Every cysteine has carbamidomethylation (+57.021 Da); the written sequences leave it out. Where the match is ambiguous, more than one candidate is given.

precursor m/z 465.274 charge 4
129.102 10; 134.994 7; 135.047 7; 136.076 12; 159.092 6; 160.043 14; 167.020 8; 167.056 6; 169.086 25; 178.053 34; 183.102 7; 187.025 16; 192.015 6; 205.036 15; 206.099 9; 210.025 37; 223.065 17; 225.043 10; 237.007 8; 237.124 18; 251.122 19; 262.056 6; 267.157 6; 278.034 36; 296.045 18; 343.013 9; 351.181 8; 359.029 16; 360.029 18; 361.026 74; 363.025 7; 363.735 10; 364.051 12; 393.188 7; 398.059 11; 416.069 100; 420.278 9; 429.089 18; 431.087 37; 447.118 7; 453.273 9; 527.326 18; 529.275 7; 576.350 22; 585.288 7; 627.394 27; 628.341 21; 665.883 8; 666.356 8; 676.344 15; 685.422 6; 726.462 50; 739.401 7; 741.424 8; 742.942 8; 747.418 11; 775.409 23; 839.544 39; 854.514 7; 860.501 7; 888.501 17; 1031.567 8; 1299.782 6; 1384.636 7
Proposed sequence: MFLRGDSVIIVLRNPK
Chance of being right: 0.90
Alternative assignments: none
Modifications: none | Intensity explained: 19% | Order not fixed by the main ion series: L3-I9, L12-K16
Annotation:
- 726.462: y6
- 839.544: y7
- 627.394: y5
- 576.350: y15+++
- 251.122: a2
- 527.326: y14+++
- 363.735: y6++
- 129.102: y1-H2O
- 420.278: y7++

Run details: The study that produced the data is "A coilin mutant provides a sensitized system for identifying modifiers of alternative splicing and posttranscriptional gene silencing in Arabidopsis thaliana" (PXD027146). The sample under study is from Arabidopsis thaliana. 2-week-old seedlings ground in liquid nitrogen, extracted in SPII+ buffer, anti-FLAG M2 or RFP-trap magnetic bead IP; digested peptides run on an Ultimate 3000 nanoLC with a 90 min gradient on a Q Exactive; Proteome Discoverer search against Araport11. Sample conditions: strain: Col-0; material: seedlings; time: 2 weeks old. The protein sample was treated with trypsin for digestion. MS instrument: Q Exactive | fragmentation: HCD.